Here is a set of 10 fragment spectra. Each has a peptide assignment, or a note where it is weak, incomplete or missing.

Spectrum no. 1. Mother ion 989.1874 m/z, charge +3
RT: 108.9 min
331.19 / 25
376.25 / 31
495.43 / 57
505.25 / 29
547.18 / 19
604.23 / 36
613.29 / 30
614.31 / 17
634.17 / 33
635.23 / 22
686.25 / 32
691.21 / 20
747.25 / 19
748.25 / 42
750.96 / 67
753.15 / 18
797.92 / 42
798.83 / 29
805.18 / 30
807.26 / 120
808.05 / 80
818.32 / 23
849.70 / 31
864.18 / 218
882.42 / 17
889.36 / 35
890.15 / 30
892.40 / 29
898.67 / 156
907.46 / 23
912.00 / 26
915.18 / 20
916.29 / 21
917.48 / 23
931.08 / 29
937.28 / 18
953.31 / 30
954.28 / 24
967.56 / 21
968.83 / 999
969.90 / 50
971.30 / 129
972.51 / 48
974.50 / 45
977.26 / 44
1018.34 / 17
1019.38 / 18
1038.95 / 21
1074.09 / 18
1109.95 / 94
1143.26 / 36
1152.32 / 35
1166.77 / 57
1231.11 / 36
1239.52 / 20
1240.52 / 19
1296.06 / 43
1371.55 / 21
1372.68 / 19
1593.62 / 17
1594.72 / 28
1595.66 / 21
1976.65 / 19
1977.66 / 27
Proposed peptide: [+229.1629]-TPPS[+79.9663]PGSPLPFLLLSYPSGGSGGGGK[+229.1629] (60%); else [+229.1629]-TPPSPGS[+79.9663]PLPFLLLSYPSGGSGGGGK[+229.1629] (35%)
Localization is not certain.
Assigned peaks, assuming the first: 376.25 y1, 547.18 y4, 604.23 y5, 805.18 y8, 892.40 y9, 1152.32 y11, 1239.52 y12, 912.00 y17²⁺, 968.83 y18²⁺, 331.19 b1, 1143.26 b9, 807.26 b13²⁺, 864.18 b14²⁺, 907.46 b15²⁺, 1109.95 b19²⁺, 971.30 y10-H2O, 898.67 b15-H2O²⁺, 818.32 a6

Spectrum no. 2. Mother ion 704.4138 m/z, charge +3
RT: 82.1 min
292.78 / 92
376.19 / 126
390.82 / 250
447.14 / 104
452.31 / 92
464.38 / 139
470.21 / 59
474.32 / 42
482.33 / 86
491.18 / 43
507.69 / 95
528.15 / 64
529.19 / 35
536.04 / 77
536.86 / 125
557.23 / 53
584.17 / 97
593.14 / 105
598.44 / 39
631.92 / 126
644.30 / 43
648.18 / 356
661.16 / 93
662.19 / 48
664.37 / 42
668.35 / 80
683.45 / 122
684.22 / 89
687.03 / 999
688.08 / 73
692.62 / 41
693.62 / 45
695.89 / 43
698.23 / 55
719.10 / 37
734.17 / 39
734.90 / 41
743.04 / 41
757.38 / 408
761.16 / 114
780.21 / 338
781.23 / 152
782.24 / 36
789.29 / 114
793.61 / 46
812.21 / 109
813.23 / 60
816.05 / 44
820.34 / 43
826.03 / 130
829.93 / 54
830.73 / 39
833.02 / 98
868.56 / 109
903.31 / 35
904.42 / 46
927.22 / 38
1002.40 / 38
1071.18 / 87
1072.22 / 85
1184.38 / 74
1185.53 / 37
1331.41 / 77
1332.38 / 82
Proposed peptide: [+229.1629]-IEGDVTLGGLFPVHAK[+229.1629] (99%)
Assigned peaks: 376.19 y1, 447.14 y2, 584.17 y3, 292.78 y3²⁺, 683.45 y4, 780.21 y5, 390.82 y5²⁺, 927.22 y6, 464.38 y6²⁺, 820.34 y14²⁺, 644.30 b4, 507.69 b8²⁺, 1184.38 b10, 593.14 b10²⁺, 1331.41 b11, 833.02 b14²⁺, 868.56 b15²⁺, 781.23 y5 13C, 1185.53 b10 13C

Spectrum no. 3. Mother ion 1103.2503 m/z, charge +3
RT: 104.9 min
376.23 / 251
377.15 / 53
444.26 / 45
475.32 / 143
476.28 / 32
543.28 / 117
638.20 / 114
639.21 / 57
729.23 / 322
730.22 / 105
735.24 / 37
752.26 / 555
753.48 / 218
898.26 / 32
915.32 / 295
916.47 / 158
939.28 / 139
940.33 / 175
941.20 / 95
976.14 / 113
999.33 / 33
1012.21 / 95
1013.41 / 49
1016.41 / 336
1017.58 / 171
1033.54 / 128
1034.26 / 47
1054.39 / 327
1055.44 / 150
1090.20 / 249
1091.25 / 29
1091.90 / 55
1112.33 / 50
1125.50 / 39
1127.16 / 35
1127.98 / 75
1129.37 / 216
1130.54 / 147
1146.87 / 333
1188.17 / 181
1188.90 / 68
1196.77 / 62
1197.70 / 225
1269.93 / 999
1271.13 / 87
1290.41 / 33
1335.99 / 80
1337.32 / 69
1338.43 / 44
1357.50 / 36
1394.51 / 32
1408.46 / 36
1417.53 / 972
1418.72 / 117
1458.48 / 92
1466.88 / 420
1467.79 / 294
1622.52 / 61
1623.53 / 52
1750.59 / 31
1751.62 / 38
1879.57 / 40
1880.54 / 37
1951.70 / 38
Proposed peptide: [+229.1629]-TLVGEPLDPDQDLQEADILTYNYVK[+229.1629] (99%)
Assigned peaks: 376.23 y1, 475.32 y2, 638.20 y3, 752.26 y4, 915.32 y5, 1016.41 y6, 1129.37 y7, 1357.50 y9, 1127.98 y17²⁺, 444.26 b2, 543.28 b3, 729.23 b5, 939.28 b7, 1054.39 b8, 1394.51 b11, 1750.59 b14, 940.33 b15²⁺, 976.14 b16²⁺, 1033.54 b17²⁺, 1090.20 b18²⁺, 1146.87 b19²⁺, 1335.99 b22²⁺, 1417.53 b23²⁺, 1466.88 b24²⁺, 735.24 y4-NH3, 898.26 y5-NH3, 999.33 y6-NH3, 1188.17 b20-H2O²⁺, 1269.93 b21-H2O²⁺, 377.15 y1 13C, 476.28 y2 13C, 639.21 y3 13C, 730.22 b5 13C, 916.47 y5 13C, 1017.58 y6 13C, 1055.44 b8 13C, 1130.54 y7 13C, 1751.62 b14 13C

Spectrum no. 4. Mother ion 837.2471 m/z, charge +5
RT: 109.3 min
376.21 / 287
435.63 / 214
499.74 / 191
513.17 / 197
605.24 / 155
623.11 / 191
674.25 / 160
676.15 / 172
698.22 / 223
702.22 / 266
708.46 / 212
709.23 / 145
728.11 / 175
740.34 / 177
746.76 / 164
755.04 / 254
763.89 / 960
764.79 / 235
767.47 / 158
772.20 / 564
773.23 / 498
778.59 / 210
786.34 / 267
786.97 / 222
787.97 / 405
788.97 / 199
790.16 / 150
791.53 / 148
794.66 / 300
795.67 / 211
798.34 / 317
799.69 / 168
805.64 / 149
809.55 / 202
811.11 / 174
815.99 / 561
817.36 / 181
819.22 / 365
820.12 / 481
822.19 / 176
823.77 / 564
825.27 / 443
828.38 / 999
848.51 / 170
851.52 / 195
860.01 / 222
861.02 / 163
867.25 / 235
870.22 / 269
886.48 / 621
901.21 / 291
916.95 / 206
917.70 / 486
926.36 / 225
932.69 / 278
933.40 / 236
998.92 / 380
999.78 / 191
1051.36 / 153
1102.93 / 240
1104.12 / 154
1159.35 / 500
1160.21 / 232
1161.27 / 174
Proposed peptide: [+229.1629]-SQNLDPFADLSDLSSSLQGLPAGLPAGGFVGAPAPTQK[+229.1629] (90%)
Assigned peaks: 376.21 y1, 605.24 y3, 702.22 y4, 870.22 y6, 499.74 y8²⁺, 763.89 y14²⁺, 1102.93 b19²⁺, 1159.35 b20²⁺

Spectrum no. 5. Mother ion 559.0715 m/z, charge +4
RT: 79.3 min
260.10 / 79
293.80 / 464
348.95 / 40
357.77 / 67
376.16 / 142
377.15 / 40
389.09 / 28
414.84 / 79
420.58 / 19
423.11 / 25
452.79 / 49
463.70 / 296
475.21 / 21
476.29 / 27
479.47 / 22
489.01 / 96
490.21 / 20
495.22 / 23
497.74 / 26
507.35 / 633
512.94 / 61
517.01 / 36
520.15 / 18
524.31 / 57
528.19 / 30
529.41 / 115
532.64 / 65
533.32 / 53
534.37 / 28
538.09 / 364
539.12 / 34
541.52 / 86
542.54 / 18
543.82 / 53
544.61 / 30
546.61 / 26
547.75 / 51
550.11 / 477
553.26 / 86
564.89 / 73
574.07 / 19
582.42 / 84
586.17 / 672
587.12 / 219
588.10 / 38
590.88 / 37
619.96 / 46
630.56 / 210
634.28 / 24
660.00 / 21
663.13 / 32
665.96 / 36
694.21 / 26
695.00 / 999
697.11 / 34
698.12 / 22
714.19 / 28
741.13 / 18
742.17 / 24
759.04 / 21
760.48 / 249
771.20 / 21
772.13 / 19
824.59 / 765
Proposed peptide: [+229.1629]-K[+229.1629]QDGAVAMEMQPLK[+229.1629] (99%)
Assigned peaks: 376.16 y1, 489.01 y2, 586.17 y3, 714.19 y4, 553.26 y7²⁺, 529.41 b6²⁺, 630.56 b8²⁺, 695.00 b9²⁺, 760.48 b10²⁺, 824.59 b11²⁺, 293.80 y3²⁺ or b1²⁺, 377.15 y1 13C, 490.21 y2 13C

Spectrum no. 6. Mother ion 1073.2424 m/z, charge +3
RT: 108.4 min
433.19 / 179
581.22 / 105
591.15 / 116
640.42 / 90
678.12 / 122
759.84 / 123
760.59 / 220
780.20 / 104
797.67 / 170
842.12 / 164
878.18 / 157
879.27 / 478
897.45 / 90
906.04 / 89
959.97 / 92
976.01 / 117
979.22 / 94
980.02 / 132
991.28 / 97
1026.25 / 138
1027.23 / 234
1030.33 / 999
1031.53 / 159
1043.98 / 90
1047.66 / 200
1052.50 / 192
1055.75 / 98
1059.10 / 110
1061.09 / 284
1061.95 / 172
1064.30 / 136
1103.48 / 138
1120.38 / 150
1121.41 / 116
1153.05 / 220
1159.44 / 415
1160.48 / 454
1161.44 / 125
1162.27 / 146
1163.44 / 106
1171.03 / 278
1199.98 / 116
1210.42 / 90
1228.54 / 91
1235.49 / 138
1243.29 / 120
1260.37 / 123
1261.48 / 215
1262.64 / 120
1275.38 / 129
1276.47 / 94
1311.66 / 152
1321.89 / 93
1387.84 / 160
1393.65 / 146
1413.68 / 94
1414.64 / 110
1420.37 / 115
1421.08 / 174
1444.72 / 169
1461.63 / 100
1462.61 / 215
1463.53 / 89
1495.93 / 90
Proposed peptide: [+229.1629]-TSYLPEEILWGYEFTPAISLSASGK[+229.1629] (99%)
Assigned peaks: 433.19 y2, 591.15 y4, 678.12 y5, 878.18 y7, 991.28 y8, 1159.44 y10, 1260.37 y11, 879.27 y15²⁺, 581.22 b3, 1162.27 b8, 1275.38 b9, 1461.63 b10, 906.04 b13²⁺, 979.22 b14²⁺, 1030.33 b15²⁺, 759.84 y13-H2O²⁺ or b11²⁺, 1163.44 b8 13C, 1276.47 b9 13C

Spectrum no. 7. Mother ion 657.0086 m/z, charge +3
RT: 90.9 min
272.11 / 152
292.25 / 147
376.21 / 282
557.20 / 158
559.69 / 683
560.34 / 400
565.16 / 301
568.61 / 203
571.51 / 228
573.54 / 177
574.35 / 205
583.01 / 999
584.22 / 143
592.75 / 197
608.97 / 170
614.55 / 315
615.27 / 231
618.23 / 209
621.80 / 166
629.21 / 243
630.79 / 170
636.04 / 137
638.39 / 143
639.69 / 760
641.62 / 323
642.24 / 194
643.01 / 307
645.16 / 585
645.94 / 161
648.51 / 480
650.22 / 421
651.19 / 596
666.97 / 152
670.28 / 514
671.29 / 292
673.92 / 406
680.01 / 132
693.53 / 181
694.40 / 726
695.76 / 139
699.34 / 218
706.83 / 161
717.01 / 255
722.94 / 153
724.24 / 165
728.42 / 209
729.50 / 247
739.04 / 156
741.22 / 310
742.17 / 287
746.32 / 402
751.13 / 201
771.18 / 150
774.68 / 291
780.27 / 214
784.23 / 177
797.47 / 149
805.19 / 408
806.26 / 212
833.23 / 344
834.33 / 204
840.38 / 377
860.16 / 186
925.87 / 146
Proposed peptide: [+229.1629]-AIMEMPSFYSPTLPR (90%)
Assigned peaks: 272.11 y2, 670.28 y6, 833.23 y7, 648.51 y11²⁺, 805.19 b5, 568.61 b8²⁺, 650.22 b9²⁺, 559.69 b8-H2O²⁺, 840.38 b13-H2O²⁺, 583.01 y5 or y10²⁺, 651.19 prec-H2O³⁺, 671.29 y6 13C, 806.26 b5 13C, 834.33 y7 13C

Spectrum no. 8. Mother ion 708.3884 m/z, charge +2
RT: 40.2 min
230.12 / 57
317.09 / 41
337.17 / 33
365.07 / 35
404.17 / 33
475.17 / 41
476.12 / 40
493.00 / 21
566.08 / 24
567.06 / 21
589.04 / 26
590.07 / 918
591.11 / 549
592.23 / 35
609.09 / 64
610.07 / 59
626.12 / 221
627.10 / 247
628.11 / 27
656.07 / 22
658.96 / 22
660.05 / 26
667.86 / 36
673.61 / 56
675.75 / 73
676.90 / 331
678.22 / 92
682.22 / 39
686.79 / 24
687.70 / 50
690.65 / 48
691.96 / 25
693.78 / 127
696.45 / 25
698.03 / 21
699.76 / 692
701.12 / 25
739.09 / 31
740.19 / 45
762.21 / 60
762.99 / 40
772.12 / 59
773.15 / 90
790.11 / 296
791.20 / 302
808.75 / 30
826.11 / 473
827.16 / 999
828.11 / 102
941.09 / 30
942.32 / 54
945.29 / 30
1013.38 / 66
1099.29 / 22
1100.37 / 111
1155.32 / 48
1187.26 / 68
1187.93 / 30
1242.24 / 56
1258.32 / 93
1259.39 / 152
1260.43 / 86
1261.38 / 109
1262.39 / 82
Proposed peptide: [+229.1629]-SSADSLPGPISR (99%)
Assigned peaks: 626.12 y6, 739.09 y7, 826.11 y8, 1099.29 y11, 317.09 b1, 404.17 b2, 475.17 b3, 590.07 b4, 676.90 b5, 790.11 b6, 609.09 y6-NH3, 658.96 b5-H2O, 772.12 b6-H2O, 762.21 a6, 1013.38 a9

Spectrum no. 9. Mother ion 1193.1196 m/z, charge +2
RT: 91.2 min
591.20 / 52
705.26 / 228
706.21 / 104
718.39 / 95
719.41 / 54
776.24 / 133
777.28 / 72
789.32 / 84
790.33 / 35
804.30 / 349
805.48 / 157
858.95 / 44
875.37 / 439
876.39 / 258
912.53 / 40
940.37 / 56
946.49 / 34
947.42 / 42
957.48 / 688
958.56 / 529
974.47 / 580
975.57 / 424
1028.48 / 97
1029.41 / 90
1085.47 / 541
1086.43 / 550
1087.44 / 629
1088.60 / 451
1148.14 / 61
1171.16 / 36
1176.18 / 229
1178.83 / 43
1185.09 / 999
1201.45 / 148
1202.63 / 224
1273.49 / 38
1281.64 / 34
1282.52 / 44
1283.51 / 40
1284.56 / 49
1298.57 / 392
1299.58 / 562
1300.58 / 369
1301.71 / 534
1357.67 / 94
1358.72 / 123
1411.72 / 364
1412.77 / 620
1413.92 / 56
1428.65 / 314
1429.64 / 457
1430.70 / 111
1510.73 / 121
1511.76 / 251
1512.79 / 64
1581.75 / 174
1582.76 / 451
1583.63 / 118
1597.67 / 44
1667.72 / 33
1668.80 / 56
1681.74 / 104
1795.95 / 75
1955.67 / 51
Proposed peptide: [+229.1629]-SNC[+57.0215]NVAVINVGAPAAGMNAAVR (99%)
Assigned peaks: 718.39 y7, 789.32 y8, 957.48 y10, 1028.48 y11, 1085.47 y12, 1298.57 y14, 1411.72 y15, 1510.73 y16, 1581.75 y17, 591.20 b3, 705.26 b4, 804.30 b5, 875.37 b6, 974.47 b7, 1087.44 b8, 1201.45 b9, 1357.67 b11, 1428.65 b12, 1667.72 b15, 940.37 y10-NH3, 1281.64 y14-NH3, 1282.52 b10-H2O, 776.24 a5, 946.49 a7, 1185.09 prec-NH3²⁺, 706.21 b4 13C, 719.41 y7 13C, 790.33 y8 13C, 805.48 b5 13C, 876.39 b6 13C, 958.56 y10 13C, 975.57 b7 13C, 1088.60 b8 13C

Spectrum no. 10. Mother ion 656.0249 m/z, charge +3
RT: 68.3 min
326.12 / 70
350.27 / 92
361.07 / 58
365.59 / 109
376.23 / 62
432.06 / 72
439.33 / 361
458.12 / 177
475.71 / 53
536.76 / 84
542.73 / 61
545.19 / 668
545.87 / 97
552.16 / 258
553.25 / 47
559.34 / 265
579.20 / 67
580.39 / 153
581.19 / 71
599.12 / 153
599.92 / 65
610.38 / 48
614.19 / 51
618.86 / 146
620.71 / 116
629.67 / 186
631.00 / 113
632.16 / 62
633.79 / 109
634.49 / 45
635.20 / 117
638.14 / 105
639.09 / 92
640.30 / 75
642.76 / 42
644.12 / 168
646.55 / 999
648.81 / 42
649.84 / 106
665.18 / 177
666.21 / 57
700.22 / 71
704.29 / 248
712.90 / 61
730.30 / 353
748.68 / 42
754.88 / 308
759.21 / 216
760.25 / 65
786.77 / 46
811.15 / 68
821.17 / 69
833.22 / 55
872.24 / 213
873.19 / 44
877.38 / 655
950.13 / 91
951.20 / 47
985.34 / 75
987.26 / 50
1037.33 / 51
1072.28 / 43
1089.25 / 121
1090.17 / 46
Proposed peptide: [+229.1629]-TGVSGVFPGNYVTPVSR (90%)
Assigned peaks: 361.07 y3, 458.12 y4, 559.34 y5, 545.19 y10²⁺, 618.86 y11²⁺, 730.30 b6, 877.38 b7, 439.33 b7²⁺, 704.29 b12²⁺, 754.88 b13²⁺

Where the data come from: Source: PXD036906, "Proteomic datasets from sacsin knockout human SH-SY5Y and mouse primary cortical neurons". This one is from Mus musculus. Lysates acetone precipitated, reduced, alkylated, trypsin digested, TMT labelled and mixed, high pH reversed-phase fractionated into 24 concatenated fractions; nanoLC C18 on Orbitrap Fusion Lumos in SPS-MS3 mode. The enzyme used for digestion was trypsin. Fragmentation used: CID. MS2 resolution: low (0.5 m/z tolerance).